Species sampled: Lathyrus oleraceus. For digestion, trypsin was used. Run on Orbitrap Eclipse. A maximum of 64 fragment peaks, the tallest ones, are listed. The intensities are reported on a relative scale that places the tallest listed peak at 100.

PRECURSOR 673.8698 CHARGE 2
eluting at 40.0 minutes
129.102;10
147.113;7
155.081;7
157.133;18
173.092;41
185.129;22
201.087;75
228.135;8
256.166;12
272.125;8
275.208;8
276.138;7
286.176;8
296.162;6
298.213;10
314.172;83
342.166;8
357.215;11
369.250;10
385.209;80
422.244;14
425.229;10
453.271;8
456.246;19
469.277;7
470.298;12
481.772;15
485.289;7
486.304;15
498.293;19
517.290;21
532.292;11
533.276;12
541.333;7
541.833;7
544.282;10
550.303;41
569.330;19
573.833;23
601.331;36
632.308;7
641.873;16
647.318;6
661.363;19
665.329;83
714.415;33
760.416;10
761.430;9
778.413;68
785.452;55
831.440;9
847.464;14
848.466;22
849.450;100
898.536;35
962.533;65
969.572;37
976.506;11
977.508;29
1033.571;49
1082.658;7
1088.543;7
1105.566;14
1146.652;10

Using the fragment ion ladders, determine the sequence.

The precursor ion (m/z 673.8698, charge 2+) has a neutral mass of 1345.725 Da.

y ions: C-terminus first, starting mass water plus a proton (19.018):
y1 147.113: +128.095 = K
y2 275.208: +128.095 = K
y3 422.244: +147.036 = M(+15.99)
y4 550.303: +128.059 = Q
y5 665.329: +115.026 = possibly D
y6 778.413: +113.084 = L/I
y7 849.450: +71.037 = A
y8 962.533: +113.083 = L/I
y9 1033.571: +71.038 = A
y10 1146.652: +113.081 = L/I
Last y ion to MH+: 200.08 = possibly A + E (order not shown)

b series, N-terminal end first, starting from the mass of a proton (1.007):
b2 201.087: +200.080 = possibly A + E (order not shown)
b3 314.172: +113.085 = L/I
b4 385.209: +71.037 = A
b5 498.293: +113.084 = L/I
b6 569.330: +71.037 = A

Together the steps give (200.080 Da)LALAL(115.026 Da)QM(ox)KK, with each open stretch written as its mass. Mass does not tell L from I, so L stands for either.

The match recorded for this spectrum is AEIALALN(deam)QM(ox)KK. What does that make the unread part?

AE weighs 200.080, for the gap of 200.080.
N(deam) weighs 115.027, for the gap of 115.026.
Whole peptide: calculated 1345.728 Da, measured 1345.725.

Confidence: almost certain, 99%
Marked peaks:
| m/z | ion |
|---|---|
| 129.102 | y1-H2O |
| 147.113 | y1 |
| 157.133 | int IA-CO |
| 173.092 | a2 |
| 185.129 | int IA |
| 201.087 | b2 |
| 256.166 | int ALA |
| 275.208 | y2 |
| 276.138 | int M(ox)K |
| 286.176 | a3 |
| 296.162 | b3-H2O |
| 298.213 | int IAL |
| 314.172 | b3 |
| 357.215 | a4 |
| 369.250 | int IALA |
| 385.209 | b4 |
| 422.244 | y3 |
| 425.229 | y7(2+) |
| 470.298 | a5 |
| 481.772 | y8(2+) |
| 485.289 | y9-CH4SO(2+) |
| 486.304 | y4-CH4SO |
| 498.293 | b5 |
| 517.290 | y9(2+) |
| 532.292 | y4-H2O |
| 533.276 | y4-NH3 |
| 541.333 | a6 |
| 541.833 | y10-CH4SO(2+) |
| 550.303 | y4 |
| 569.330 | b6 |
| 573.833 | y10(2+) |
| 601.331 | y5-CH4SO |
| 641.873 | precursor-CH4SO(2+) |
| 665.329 | y5 |
| 714.415 | y6-CH4SO |
| 778.413 | y6 |
| 785.452 | y7-CH4SO |
| 849.450 | y7 |
| 898.536 | y8-CH4SO |
| 962.533 | y8 |
| 969.572 | y9-CH4SO |
| 1033.571 | y9 |
| 1082.658 | y10-CH4SO |
| 1146.652 | y10 |